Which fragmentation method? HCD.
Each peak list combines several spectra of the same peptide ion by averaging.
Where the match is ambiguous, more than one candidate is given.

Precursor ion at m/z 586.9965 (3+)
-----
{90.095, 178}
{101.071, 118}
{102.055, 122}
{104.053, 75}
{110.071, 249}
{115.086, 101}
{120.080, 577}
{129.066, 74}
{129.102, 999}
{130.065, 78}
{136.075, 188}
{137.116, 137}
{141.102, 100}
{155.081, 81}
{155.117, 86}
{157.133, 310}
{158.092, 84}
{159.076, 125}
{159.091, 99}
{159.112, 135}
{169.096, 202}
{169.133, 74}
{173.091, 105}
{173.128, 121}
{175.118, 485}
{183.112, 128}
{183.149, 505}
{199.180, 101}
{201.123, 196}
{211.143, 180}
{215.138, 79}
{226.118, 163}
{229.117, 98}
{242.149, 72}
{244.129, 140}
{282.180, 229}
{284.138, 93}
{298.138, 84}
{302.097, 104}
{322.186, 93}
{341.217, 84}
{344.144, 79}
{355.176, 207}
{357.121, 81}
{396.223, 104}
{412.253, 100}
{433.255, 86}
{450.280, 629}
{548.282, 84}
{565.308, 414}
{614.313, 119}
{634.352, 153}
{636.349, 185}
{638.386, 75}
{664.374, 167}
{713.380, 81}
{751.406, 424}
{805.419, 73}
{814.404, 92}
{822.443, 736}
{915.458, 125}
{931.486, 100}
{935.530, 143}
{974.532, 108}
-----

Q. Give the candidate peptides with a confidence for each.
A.
- PLKALDDAIASVDKFR	almost certain

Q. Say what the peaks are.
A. 822.443: y7; 450.280: y3; 120.080: F immonium; 183.149: a2; 175.118: y1; 751.406: y6; 565.308: y4; 201.123: int. LD-CO; 211.143: b2; 664.374: y5; 935.530: y8; 244.129: int. DK; 159.076: int. AS; 302.097: int. DDA; 229.117: int. LD; 322.186: y2; 433.255: y3-NH3; 158.092: y1-NH3; 548.282: y4-NH3; 344.144: int. LDD; 638.386: b6; 805.419: y7-NH3